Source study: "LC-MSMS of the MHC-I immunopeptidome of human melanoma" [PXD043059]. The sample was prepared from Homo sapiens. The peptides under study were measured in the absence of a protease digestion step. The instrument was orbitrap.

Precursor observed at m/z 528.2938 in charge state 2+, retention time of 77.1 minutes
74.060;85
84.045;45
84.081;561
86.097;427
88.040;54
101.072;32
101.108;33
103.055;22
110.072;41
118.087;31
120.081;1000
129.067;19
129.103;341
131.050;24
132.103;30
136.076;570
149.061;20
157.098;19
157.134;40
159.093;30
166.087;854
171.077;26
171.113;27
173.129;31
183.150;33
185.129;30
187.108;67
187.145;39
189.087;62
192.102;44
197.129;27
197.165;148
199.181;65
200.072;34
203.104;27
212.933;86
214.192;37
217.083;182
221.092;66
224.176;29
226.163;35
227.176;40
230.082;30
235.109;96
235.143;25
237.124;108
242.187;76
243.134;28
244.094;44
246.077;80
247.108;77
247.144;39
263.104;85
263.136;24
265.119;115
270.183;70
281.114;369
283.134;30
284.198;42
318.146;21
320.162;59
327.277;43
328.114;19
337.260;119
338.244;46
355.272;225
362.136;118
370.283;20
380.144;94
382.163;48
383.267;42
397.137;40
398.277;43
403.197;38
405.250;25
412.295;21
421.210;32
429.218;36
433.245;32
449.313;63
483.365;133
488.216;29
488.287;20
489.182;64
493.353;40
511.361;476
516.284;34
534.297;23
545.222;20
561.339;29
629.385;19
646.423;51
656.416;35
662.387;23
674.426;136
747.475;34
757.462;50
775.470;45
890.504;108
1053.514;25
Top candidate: KLIGVYTDF
Match confidence: 99%
Close rivals: n/a
Elemental formula: C51H78N10O14
Calculated mass: 1054.5699 Da
Mass error: +3.0 ppm
Share of listed intensity explained: 78%
Cleavages seen: 7 of 8
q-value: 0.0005
Protein match: Polynucleotide 5'-hydroxyl-kinase NOL9 (NOL9, Q5SY16)
Protein positions: 495-503
Taxon: Homo sapiens
Observed mass: 1054.573 Da
Residues the ladder does not order: K1-L2
Labelled peaks: 120.081 imm(F); 166.087 y1; 136.076 imm(Y); 84.081 imm(K-NH3); 511.361 b5; 86.097 imm(L/I); 281.114 y2; 129.103 internal GV-CO; 355.272 b3; 217.083 internal TD; 674.426 b6; 483.365 a5; 337.260 b3-H2O; 362.136 internal YTD-H2O; 265.119 internal YT; 237.124 internal YT-CO; 890.504 b8; 380.144 internal YTD; 74.060 imm(T); 263.104 y2-H2O; 247.108 internal YT-H2O; 242.187 b2; 270.183 internal IGV; 199.181 internal LI-CO; 189.087 internal TD-CO; 320.162 internal GVY; 88.040 imm(D); 757.462 b7-H2O; 382.163 y3; 338.244 b3-NH3; 775.470 b7; 327.277 a3; 284.198 internal LIG; 383.267 internal LIGV; 227.176 internal LI; 493.353 b5-H2O; 214.192 a2; 656.416 b6-H2O; 747.475 a7; 101.108 a1; 433.245 internal IGVY; 421.210 internal GVYT; 224.176 b2-H2O; 171.113 internal IG; 412.295 b4; 545.222 y4; 157.098 internal GV